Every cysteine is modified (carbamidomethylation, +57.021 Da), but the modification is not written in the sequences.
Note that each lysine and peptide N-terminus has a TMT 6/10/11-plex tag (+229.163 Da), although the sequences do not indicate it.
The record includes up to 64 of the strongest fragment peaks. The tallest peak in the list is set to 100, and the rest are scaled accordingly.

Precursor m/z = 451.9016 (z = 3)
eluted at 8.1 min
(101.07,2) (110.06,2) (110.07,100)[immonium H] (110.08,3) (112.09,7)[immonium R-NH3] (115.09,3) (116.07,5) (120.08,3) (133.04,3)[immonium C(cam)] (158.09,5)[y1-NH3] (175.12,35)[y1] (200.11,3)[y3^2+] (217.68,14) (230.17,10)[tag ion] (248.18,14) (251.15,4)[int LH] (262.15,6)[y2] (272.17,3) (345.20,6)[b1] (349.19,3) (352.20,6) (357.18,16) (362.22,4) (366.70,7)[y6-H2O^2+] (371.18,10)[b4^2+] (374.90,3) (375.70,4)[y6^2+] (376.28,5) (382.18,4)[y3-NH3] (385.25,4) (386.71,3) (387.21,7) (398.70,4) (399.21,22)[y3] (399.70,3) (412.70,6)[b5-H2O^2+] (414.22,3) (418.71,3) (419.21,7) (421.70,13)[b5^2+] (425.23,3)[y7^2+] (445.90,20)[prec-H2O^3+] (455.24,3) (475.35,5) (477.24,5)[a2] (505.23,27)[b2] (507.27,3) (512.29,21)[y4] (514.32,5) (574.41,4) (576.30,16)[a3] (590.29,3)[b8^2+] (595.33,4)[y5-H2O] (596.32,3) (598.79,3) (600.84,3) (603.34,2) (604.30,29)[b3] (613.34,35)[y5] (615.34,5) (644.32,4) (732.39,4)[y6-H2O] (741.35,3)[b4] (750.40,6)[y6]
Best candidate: DCVHTLHSR
Match confidence: firm
Mods: only the fixed ones
Molecular formula: C53[13C]4H93N18[15N]O17S
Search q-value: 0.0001
Protein match: XPC complex subunit, DNA damage recognition and repair factor (Xpc, D4A3D8)
Location: 760-768
Taxon: Rattus norvegicus
Precursor neutral mass: 1352.683 Da
Residues the ladder does not order: none

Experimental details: Sample: Rattus norvegicus. Conditions of this sample: material: adenohypophysis; multiplexed conditions: negative control and GnRH (gonadorelin) treated. Protein cleavage by trypsin. Fragment spectra were generated by HCD and measured on Q Exactive HF.